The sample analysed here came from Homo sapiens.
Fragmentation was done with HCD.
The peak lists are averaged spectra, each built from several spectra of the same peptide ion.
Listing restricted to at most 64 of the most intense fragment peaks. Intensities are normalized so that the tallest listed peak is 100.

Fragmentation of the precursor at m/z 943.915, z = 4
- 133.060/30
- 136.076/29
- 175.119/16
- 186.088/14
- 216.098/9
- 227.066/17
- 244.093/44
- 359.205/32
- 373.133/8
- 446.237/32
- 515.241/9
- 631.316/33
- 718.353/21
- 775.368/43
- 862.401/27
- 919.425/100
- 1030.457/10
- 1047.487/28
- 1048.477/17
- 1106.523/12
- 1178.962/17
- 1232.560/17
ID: GQHGATSGQSSSHGQHGSGSSQSSRYGQQGSGSGQSPSR [probable]
Formula: C145H226N58O62
Theoretical neutral mass: 3771.6315 Da
Protein: Hornerin (HRNR, Q86YZ3)
Protein positions: 624-662
Matched peaks: 175.119 (y1) | 359.205 (y3) | 446.237 (y4) | 631.316 (y6) | 718.353 (y7) | 775.368 (y8) | 862.401 (y9) | 919.425 (y10) | 1047.487 (y11) | 1232.560 (y13) | 186.088 (b2) | 1030.457 (y11-NH3) | 515.241 (y11-H2O^2) | 216.098 (int QS) | 136.076 (imm(Y)) | 1048.477 (y11 isotope)